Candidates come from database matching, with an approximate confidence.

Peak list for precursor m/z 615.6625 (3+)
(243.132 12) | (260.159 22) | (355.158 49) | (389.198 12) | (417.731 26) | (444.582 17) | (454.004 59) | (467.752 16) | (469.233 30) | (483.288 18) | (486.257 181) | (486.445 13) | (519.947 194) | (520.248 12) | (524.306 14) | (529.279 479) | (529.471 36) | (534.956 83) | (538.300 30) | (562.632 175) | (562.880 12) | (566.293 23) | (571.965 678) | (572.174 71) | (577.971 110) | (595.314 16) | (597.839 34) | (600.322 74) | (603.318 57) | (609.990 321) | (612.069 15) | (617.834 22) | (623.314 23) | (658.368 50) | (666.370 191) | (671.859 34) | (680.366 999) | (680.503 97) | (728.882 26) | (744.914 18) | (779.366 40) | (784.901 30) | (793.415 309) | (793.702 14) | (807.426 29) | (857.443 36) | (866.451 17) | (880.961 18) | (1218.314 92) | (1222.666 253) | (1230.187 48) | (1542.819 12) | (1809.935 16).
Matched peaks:
260.16 → y2 +QL
389.20 → y3 +E
486.26 → y4 +P
623.31 → y5 +H
417.73 → b7^2+
538.30 → b9^2+ +QL
1222.67 → b10 +F
680.37 → b11^2+ +H
728.88 → b12^2+ +P
793.42 → b13^2+ +E
857.44 → b14^2+ +Q
243.13 → y2-NH3
469.23 → y4-NH3
603.32 → b10-NH3^2+
671.86 → b11-NH3^2+
784.90 → b13-NH3^2+
609.99 → parent-NH3^3+
355.16 → int. PEQ
ID: VRTGTYRQLFHPEQL [confident, 99%]
Error: -2.0 ppm | Matched intensity: 47% | Backbone bonds with an ion: 7 of 14 | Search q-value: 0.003 | Observed mass: 1843.966 Da | Residues whose order the peaks leave open: V1-R7, Q8-L9

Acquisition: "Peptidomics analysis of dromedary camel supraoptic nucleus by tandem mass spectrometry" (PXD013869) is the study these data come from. The sample was prepared from Camelus dromedarius. Experimental condition: run type: fraction series; material: supraoptic nucleus; setting: summer; extract: aqueous 2,5-dihydroxybenzoic acid extract, C18 HPLC fraction. Peptides analyzed as is, no protease digest. Mass spectrometer: impact HD.